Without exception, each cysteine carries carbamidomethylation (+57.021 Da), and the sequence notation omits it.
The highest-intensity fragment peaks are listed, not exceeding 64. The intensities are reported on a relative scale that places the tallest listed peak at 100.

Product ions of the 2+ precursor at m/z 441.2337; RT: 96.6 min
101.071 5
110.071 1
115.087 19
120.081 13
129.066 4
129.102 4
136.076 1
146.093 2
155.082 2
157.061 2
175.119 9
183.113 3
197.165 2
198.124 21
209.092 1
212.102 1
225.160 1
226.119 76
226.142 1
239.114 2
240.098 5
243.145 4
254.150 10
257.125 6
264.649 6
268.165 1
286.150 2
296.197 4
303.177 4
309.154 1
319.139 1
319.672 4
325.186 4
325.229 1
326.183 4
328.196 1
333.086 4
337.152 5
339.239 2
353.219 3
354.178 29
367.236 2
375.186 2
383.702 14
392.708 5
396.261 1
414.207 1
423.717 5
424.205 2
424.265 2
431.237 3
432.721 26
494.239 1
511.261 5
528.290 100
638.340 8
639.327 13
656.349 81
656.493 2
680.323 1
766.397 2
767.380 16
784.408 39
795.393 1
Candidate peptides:
1. PQQPQQR: high, 99%
PTMs: none; Molecular formula: C36H60N14O12; Calculated mass: 880.4515 Da; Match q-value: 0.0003; Peptide ends: one end was not made by the enzyme
Annotated peaks: 101.071 (imm. Q); 175.119 (y1); 198.124 (a2); 209.092 (b2-NH3); 226.119 (b2); 257.125 (int(QQ)); 264.649 (y4++); 286.150 (y2-NH3); 303.177 (y2); 326.183 (a3); 337.152 (b3-NH3); 354.178 (b3); 392.708 (y6++); 414.207 (y3-NH3); 431.237 (y3); 432.721 (p-NH3++); 511.261 (y4-NH3); 528.290 (y4); 639.327 (y5-NH3); 656.349 (y5); 767.380 (y6-NH3); 784.408 (y6)

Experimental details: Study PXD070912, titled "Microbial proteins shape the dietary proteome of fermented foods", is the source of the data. The peptides result from digestion with trypsin. Instrument = Orbitrap Exploris 480; fragmentation = HCD.